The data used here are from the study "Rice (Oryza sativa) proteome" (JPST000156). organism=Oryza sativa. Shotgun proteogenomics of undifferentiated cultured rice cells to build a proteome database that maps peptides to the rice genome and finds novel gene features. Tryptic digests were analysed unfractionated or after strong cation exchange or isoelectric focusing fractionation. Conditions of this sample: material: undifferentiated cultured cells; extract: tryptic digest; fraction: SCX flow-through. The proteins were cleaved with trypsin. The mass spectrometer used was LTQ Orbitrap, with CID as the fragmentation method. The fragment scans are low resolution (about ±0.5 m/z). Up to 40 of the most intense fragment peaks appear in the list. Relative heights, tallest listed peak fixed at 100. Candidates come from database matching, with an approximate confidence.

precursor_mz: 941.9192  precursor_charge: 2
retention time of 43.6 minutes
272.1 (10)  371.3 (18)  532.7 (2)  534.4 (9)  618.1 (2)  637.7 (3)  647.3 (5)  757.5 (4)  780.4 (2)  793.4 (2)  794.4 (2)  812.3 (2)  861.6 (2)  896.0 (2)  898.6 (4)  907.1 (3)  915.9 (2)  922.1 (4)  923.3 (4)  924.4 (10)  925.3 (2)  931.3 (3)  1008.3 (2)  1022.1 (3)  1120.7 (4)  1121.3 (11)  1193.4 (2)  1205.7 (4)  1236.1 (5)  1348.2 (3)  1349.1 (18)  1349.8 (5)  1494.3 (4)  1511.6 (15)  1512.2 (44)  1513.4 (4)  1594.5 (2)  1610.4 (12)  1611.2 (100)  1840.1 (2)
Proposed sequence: [+42.0106]-M[+15.9949]QNEEGQM[+15.9949]VDLYVPR (almost certain, 99%)
Error: +0.1 ppm
Matched intensity: 64%
Cleavages seen: 7 of 14
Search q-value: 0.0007
Neutral mass: 1881.824 Da
Order taken from the database: M1-E5, G6-M8, P14-R15
Peak identities: y2 (272.1) | y3 (371.3) | y4 (534.4) | y5 (647.3) | b8 (1022.1) | b9 (1121.3) | y10 (1193.4) | b10 (1236.1) | b12 (1512.2) | b12 isotope (1513.4) | b13-NH3 (1594.5) | b13 (1611.2)